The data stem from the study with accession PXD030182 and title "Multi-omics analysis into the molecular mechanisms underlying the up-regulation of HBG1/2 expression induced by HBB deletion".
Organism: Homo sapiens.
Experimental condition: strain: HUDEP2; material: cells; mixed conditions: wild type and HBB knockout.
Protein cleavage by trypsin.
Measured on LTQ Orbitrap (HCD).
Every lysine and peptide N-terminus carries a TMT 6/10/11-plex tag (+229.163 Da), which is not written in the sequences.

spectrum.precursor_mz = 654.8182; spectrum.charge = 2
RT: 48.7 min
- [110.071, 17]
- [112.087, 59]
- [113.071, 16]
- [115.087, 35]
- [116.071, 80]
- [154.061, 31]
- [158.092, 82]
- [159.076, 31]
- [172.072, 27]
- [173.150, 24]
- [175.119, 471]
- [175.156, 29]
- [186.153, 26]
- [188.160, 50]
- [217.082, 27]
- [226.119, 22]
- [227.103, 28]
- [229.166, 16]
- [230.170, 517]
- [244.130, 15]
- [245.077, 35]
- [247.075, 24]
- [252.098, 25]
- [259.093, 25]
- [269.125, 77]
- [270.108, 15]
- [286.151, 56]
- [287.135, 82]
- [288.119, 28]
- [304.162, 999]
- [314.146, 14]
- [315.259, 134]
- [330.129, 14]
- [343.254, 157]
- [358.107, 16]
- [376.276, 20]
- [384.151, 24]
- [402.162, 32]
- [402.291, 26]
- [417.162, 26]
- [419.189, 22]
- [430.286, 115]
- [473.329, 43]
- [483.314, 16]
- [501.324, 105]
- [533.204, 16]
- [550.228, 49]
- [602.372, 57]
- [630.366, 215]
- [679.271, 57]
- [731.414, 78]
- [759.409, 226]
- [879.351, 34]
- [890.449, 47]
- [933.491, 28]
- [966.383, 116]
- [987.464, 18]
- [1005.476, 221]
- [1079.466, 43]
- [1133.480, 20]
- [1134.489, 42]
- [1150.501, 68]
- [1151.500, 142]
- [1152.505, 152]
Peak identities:
* 175.12 = y1
* 304.16 = y2
* 419.19 = y3
* 550.23 = y4
* 679.27 = y5
* 879.35 = y7
* 966.38 = y8
* 343.25 = b1
* 430.29 = b2
* 501.32 = b3
* 630.37 = b4
* 759.41 = b5
* 890.45 = b6
* 1005.48 = b7
* 158.09 = y1-NH3
* 286.15 = y2-H2O
* 287.14 = y2-NH3
* 402.16 = y3-NH3
* 533.20 = y4-NH3
* 483.31 = b3-H2O
* 987.46 = b7-H2O
* 315.26 = a1
* 402.29 = a2
* 473.33 = a3
* 602.37 = a4
* 731.41 = a5
* 159.08 = int. SA
* 217.08 = int. DE-CO
* 245.08 = int. DE
* 247.08 = int. MD
* 259.09 = int. EE
* 270.11 = int. SAE-H2O
* 288.12 = int. SAE
* 330.13 = int. AEE
* 417.16 = int. SAEE
* 112.09 = Imm-R-NH3
* 230.17 = cleaved tag
Rank 1: LSAEEMDER
Assignment confidence: 99%
Calculated monoisotopic mass: 1307.6230 Da
Error: -0.9 ppm
Explained intensity: 80%
Cleavages seen: 8 of 8
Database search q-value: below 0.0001
From protein: Ras GTPase-activating-like protein IQGAP2 (IQGAP2, Q13576)
Organism: Homo sapiens
Order not shown by the fragments: none